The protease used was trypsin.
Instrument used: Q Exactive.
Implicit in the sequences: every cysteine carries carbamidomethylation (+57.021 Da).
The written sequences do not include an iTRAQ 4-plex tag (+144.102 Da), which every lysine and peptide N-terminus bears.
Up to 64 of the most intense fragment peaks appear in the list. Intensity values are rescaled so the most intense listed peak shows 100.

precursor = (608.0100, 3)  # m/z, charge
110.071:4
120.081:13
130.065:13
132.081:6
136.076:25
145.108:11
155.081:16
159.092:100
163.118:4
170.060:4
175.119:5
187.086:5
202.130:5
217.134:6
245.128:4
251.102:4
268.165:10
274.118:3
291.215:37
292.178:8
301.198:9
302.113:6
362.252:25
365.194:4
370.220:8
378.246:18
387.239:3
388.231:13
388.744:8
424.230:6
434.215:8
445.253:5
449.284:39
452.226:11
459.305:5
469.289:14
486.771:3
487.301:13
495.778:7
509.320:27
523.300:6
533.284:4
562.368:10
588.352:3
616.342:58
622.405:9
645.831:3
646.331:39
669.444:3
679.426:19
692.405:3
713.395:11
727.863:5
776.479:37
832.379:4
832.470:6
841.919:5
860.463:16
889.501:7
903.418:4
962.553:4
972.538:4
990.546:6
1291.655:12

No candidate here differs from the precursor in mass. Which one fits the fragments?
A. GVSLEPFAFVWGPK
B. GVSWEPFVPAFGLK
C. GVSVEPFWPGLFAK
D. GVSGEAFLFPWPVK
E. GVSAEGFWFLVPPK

The answer is GVSVEPFWPGLFAK, option C. b and y ions matched: 4 for A, 7 for B, 15 for C, 5 for D and 4 for E.

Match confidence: 99%
Assigned peaks:
291.215	y1 +K
362.252	y2 +A
509.320	y3 +F
622.405	y4 +L
679.426	y5 +G
776.479	y6 +P
388.744	y6++
962.553	y7 +W
202.130	b1 +G
301.198	b2 +V
388.231	b3 +S
487.301	b4 +V
616.342	b5 +E
713.395	b6 +P
860.463	b7 +F
370.220	b3-H2O
469.289	b4-H2O
459.305	a4
832.470	a7
155.081	internal PG
217.134	internal PF-CO
245.128	internal PF
268.165	internal PGL
120.081	Imm-F
159.092	Imm-W
145.108	tag ion